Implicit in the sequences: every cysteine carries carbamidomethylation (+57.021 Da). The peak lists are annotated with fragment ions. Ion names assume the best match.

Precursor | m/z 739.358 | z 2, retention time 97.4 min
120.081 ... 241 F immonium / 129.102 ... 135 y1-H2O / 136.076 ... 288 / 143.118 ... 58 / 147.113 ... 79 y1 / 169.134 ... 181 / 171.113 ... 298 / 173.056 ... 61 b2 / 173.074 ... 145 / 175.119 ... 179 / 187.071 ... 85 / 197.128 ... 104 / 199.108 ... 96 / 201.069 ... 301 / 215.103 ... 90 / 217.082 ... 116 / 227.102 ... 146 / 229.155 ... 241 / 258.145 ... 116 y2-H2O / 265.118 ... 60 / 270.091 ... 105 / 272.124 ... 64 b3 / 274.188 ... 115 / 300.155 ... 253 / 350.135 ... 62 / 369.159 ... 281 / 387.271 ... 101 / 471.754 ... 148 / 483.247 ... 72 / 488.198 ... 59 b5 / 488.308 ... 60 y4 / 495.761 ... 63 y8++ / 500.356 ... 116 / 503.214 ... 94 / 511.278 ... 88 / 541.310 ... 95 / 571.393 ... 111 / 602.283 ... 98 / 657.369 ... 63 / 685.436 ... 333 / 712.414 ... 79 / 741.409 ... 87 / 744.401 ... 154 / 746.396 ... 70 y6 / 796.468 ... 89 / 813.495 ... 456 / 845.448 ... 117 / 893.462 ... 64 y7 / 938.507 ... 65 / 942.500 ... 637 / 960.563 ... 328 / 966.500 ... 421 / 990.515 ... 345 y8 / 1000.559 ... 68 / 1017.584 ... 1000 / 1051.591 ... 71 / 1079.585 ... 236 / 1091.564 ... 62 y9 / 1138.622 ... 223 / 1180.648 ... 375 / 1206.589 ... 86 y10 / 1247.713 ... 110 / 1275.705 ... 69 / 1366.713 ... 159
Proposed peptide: GDVDTPFEEVLEK
ID confidence: 0.90
Modified residues: none
Formula: C65H100N14O25
Monoisotopic mass: 1476.6984 Da
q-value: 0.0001
Precursor neutral mass: 1476.701 Da

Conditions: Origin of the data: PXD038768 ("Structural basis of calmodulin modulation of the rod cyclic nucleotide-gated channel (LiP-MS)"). The sample was sourced from Bos taurus. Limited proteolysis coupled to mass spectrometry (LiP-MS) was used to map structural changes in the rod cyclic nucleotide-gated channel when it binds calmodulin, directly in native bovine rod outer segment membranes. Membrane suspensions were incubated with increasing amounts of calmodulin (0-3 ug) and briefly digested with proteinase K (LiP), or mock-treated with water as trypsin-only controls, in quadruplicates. The sample: material: rod outer segment membranes. Proteins were cut into peptides with trypsin. Tandem mass spectra were obtained on Orbitrap Exploris 480 by means of HCD fragmentation.